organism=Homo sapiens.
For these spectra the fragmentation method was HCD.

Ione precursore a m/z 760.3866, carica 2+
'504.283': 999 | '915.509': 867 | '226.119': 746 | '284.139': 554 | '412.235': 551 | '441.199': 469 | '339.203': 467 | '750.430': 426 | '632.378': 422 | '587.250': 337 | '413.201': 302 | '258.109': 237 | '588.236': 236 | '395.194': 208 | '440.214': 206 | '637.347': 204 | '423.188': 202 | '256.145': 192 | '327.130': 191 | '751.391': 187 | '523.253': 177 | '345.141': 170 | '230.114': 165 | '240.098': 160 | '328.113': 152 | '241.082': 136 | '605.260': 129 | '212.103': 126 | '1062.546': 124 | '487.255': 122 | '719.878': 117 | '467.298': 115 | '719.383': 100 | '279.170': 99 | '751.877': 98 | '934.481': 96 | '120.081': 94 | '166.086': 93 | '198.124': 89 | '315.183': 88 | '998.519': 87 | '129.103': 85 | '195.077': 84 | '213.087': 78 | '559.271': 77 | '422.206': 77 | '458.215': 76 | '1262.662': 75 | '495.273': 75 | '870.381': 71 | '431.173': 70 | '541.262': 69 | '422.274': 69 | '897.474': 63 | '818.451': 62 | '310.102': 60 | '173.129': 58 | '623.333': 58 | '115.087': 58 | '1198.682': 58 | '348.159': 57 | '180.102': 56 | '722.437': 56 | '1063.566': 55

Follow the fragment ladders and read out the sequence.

Given a precursor m/z of 760.3866 and a charge of 2+, the neutral mass equals 1518.759 Da.

y ladder, starting at 19.018 for water plus a proton, read from the C-terminus:
y1 166.086: +147.068 = F
y2 279.170: +113.084 = L/I
y4 504.283: +225.113 = a mass that would fit P + Q
y5 632.378: +128.095 = K
y6 818.451: +186.073 = W
y7 915.509: +97.058 = P
y8 1062.546: +147.037 = M(+15.99)
y10 1262.662: +200.116 = a mass that would fit L/I + S, or T + V
Step from the final y ion to the whole peptide (MH+): 257.10 = a mass that would fit A + W, or E + Q

b ions, from the N-terminus, starting at a proton (1.007):
b2 258.109: +257.102 = a mass that would fit A + W, or C(+57.02) + P, or E + Q
b3 345.141: +87.032 = S
b5 605.260: +260.119 = a mass that would fit L/I + M(+15.99), or P + Y

The complement of y 1062.546 lies 113.09 from b 345.141: L/I

Together the steps give [gap 257.102]SLM(+15.99)PWK[gap 225.113]LF, with each open stretch written as its mass. I and L are not distinguished.

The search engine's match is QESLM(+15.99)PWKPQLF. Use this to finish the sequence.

257.102: QE, 257.101 by calculation
225.113: PQ, 225.111 by calculation
The whole peptide comes to 1518.754 Da, against 1518.759 measured.

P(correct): 99%
What each peak is:
504.283 y(4)
915.509 y(7)
226.119 int(PQ)
284.139 int(PW)
412.235 int(PWK)
441.199 b(4)-NH3
339.203 int(PQL)
750.430 int(PWKPQL)
632.378 y(5)
587.250 b(5)-H2O
258.109 b(2)
588.236 b(5)-NH3
440.214 b(4)-H2O
637.347 int(PWKPQ)
256.145 int(PW-CO)
327.130 b(3)-H2O
345.141 b(3)
230.114 a(2)
240.098 b(2)-H2O
328.113 b(3)-NH3
241.082 b(2)-NH3
605.260 b(5)
1062.546 y(8)
487.255 y(4)-NH3
467.298 int(KPQL)
279.170 y(2)
751.877 precursor-NH3^2
120.081 imm(F)
166.086 y(1)
198.124 int(PQ-CO)
315.183 int(WK)
559.271 int(M(+15.99)PWK)
1262.662 y(10)
870.381 b(7)-H2O
431.173 int(M(+15.99)PW)
541.262 b(5)-CH4SO
818.451 y(6)
348.159 int(SLM(+15.99))